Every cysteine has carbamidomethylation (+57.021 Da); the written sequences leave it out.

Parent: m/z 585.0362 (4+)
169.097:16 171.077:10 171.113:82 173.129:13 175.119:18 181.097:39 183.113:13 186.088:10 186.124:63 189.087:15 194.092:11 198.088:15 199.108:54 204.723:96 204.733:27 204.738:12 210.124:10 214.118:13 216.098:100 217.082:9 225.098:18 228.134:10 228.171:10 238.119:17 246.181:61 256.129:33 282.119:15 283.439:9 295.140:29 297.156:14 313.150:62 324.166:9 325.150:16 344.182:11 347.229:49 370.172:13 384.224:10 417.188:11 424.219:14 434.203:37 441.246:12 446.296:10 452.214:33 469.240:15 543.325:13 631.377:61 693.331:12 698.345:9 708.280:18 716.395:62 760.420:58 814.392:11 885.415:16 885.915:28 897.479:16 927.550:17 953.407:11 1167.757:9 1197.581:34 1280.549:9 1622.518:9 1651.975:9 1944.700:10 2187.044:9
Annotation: [(246.181, "y2"), (347.229, "y3"), (446.296, "y4"), (631.377, "y6"), (760.420, "y7"), (897.479, "y8"), (885.415, "y16^2"), (469.240, "b5"), (228.171, "y2-H2O"), (452.214, "b5-NH3"), (441.246, "a5"), (238.119, "internal-GPT-H2O"), (256.129, "internal-GPT"), (282.119, "internal-GSH"), (295.140, "internal-PTN-H2O"), (313.150, "internal-PTN"), (370.172, "internal-GPTN"), (885.915, "y16^2 iso1")]
Possible identities: {"VGPTNVGSHYQGQDHEGQVTVK": "90%"}
Modified residues: none | Calculated monoisotopic mass: 2336.1145 Da | Share of listed intensity explained: 34% | Bond coverage: 8 of 21

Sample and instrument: Digested with trypsin. Source instrument: Q Exactive.